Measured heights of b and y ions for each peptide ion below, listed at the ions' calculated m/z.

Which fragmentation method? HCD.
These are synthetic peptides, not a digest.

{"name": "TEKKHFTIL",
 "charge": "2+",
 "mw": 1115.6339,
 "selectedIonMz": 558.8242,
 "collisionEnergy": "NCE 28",
 "mass": [132.102, 231.098, 245.186, 359.193, 386.211, 436.735, 443.779, 487.287, 493.277, 508.300, 624.346, 630.361, 758.456, 771.415, 872.462, 886.551, 985.547, 1015.594],
 "relInt": [7, 20, 22, 2, 3, 24, 21, 7, 100, 3, 4, 10, 9, 14, 20, 16, 4, 1],
 "ion": ["y1", "b2", "y2", "b3", "b6²⁺", "b7²⁺", "y7²⁺", "b4", "b8²⁺", "y8²⁺", "b5", "y5", "y6", "b6", "b7", "y7", "b8", "y8"]}

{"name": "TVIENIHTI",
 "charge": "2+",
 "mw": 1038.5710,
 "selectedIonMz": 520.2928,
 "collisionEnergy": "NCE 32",
 "mass": [132.102, 201.123, 233.150, 314.207, 370.208, 420.235, 483.293, 597.336, 726.378, 839.462],
 "relInt": [23, 100, 11, 6, 71, 4, 7, 21, 46, 86],
 "ion": ["y1", "b2", "y2", "b3", "y3", "y7²⁺", "y4", "y5", "y6", "y7"]}

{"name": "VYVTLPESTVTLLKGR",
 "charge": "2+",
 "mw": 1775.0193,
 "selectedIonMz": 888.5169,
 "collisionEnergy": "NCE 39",
 "mass": [175.119, 232.140, 263.139, 360.235, 362.207, 463.255, 473.319, 487.803, 586.404, 600.851, 687.451, 786.520, 887.567, 974.599, 1103.642, 1200.695, 1313.779, 1414.826, 1513.895],
 "relInt": [8, 7, 83, 6, 11, 8, 6, 1, 5, 5, 11, 6, 6, 19, 8, 100, 8, 10, 3],
 "ion": ["y1", "y2", "b2", "y3", "b3", "b4", "y4", "y9²⁺", "y5", "y11²⁺", "y6", "y7", "y8", "y9", "y10", "y11", "y12", "y13", "y14"]}

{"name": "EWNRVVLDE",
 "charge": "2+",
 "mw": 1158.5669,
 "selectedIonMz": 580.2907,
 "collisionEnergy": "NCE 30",
 "mass": [148.060, 263.087, 343.174, 376.171, 392.709, 475.240, 574.308, 586.273, 685.342, 730.409, 784.410, 844.452, 897.494, 1012.521],
 "relInt": [53, 100, 4, 20, 5, 4, 10, 13, 32, 4, 67, 30, 55, 26],
 "ion": ["y1", "y2", "b5²⁺", "y3", "b6²⁺", "y4", "y5", "b4", "b5", "y6", "b6", "y7", "b7", "b8"]}

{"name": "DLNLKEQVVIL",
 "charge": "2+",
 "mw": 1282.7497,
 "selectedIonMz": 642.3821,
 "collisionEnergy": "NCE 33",
 "mass": [132.102, 229.118, 245.186, 343.161, 344.254, 421.224, 456.245, 470.759, 584.340, 713.383, 828.519, 841.441, 940.510, 1039.578, 1152.662],
 "relInt": [12, 19, 88, 43, 2, 18, 33, 12, 42, 21, 3, 80, 100, 40, 2],
 "ion": ["y1", "b2", "y2", "b3", "y3", "b7²⁺", "b4", "b8²⁺", "b5", "b6", "y7", "b7", "b8", "b9", "b10"]}

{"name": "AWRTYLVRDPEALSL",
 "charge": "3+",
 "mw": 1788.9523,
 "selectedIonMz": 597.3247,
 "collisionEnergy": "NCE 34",
 "mass": [132.102, 219.134, 258.124, 414.225, 515.273, 523.798, 581.312, 629.838, 678.336, 694.359, 729.878, 786.420, 791.420, 829.936, 890.488],
 "relInt": [50, 69, 5, 5, 1, 6, 86, 3, 2, 89, 100, 47, 3, 19, 3],
 "ion": ["y1", "y2", "b2", "b3", "b4", "b8²⁺", "b9²⁺", "b10²⁺", "b5", "b11²⁺", "b12²⁺", "b13²⁺", "b6", "b14²⁺", "b7"]}